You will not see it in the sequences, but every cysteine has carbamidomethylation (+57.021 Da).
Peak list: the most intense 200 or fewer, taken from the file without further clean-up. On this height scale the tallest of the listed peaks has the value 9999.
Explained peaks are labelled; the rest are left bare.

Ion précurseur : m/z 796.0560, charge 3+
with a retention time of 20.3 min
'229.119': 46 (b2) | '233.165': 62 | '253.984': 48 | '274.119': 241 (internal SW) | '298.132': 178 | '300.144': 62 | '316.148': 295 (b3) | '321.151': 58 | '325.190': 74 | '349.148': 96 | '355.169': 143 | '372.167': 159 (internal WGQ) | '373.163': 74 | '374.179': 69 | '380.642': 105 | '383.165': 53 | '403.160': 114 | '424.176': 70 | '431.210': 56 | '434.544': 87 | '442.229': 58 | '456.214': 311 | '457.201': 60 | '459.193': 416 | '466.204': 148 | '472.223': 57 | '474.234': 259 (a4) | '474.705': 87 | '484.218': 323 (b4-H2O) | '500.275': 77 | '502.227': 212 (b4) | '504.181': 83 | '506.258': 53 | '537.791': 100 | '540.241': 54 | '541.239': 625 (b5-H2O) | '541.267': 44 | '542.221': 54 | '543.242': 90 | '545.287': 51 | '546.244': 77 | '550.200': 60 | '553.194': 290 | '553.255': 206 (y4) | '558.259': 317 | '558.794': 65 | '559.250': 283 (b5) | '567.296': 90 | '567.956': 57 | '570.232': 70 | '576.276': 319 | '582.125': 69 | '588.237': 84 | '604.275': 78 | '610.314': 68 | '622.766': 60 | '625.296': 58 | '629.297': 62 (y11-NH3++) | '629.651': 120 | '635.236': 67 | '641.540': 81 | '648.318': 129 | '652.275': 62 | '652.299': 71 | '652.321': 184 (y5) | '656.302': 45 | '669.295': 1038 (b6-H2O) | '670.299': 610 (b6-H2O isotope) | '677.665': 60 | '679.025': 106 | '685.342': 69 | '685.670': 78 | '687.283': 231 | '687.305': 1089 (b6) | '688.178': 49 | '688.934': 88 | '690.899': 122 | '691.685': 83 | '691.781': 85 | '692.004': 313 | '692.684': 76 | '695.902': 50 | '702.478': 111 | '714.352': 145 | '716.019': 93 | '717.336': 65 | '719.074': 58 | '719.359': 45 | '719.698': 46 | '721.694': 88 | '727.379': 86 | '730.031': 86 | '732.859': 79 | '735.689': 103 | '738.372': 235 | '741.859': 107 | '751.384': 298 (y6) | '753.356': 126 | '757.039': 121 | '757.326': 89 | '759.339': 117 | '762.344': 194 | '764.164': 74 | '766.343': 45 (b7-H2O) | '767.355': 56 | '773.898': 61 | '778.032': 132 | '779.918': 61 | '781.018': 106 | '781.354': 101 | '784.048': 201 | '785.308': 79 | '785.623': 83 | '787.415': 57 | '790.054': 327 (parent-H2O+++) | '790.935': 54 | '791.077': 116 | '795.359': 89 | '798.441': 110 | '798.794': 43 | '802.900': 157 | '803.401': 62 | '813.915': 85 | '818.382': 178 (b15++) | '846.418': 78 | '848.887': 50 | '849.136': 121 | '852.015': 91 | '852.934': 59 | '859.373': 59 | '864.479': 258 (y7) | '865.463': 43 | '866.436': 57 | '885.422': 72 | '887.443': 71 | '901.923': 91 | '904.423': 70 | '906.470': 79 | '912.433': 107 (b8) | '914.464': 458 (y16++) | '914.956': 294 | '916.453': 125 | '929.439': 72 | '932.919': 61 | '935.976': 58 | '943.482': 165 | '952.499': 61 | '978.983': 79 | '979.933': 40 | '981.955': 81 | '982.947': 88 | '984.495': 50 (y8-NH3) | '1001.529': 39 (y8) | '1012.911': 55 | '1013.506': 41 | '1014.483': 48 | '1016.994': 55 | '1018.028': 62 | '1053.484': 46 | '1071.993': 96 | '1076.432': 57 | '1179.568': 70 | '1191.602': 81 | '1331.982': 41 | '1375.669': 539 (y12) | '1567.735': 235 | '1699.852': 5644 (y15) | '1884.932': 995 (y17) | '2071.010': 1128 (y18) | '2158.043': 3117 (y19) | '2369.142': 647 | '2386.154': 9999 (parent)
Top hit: EVSWGQPQVTDASHLVVFCAR, confident
Mods: only the fixed ones | Bonds covered: 12 of 20 | Protein: Nitroreductase (Amuc_1440, B2UKY9) | Position in protein: 67-87 | Species: Akkermansia muciniphila | Stretches of unproven order: E1-V2, P7-Q8, T10-S13, F18-R21

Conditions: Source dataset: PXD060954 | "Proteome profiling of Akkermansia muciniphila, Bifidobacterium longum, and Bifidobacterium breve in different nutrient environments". The sample was prepared from Akkermansia muciniphila ATCC BAA-835. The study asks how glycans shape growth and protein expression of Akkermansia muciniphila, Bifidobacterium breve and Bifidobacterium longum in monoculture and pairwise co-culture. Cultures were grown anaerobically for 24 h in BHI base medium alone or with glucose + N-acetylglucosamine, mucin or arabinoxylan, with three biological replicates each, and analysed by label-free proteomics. Proteins were digested with trypsin. Instrument for these spectra: timsTOF Pro.